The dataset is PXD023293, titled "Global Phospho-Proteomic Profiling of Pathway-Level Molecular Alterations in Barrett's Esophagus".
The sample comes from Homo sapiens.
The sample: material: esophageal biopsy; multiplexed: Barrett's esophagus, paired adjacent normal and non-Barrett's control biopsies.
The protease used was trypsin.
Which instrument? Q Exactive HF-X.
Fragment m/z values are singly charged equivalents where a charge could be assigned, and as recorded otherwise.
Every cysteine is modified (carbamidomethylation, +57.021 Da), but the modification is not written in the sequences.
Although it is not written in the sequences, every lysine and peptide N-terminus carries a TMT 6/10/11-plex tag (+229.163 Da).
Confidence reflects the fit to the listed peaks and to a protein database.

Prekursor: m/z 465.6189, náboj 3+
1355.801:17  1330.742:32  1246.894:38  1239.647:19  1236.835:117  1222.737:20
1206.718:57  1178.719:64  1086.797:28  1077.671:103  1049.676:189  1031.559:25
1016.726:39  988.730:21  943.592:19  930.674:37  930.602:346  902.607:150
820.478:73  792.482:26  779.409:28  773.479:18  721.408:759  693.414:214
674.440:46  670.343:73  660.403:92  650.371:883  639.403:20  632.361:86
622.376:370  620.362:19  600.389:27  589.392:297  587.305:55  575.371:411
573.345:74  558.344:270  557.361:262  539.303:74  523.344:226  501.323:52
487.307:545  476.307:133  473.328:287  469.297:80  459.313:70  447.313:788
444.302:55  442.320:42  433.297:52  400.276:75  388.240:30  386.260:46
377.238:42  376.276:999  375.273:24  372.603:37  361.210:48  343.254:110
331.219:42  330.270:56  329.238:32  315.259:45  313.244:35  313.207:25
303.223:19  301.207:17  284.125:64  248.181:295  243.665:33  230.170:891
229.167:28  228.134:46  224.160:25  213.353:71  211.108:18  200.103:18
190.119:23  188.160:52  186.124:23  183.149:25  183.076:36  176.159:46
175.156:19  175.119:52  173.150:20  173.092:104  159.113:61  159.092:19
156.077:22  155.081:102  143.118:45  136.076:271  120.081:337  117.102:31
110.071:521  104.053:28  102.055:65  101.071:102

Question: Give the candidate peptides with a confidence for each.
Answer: LGSYAVQAK - confident

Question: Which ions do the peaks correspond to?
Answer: y1 (376.28), y2 (447.31), y2^2 (224.16), y3 (575.37), y4 (674.44), b1 (343.25), b2 (400.28), b3 (487.31), b4 (650.37), b5 (721.41), b6 (820.48), y3-H2O (557.36), y3-NH3 (558.34), b3-H2O (469.30), b4-H2O (632.36), a1 (315.26), a3 (459.31), a4 (622.38), a5 (693.41), a6 (792.48), internal QA (200.10), internal VQ (228.13), Imm-Q (101.07), Imm-Y (136.08), whole tag (230.17)

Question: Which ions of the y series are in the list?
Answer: y1, y2, y3 and y4.

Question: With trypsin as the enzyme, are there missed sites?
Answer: Missed cleavages: none.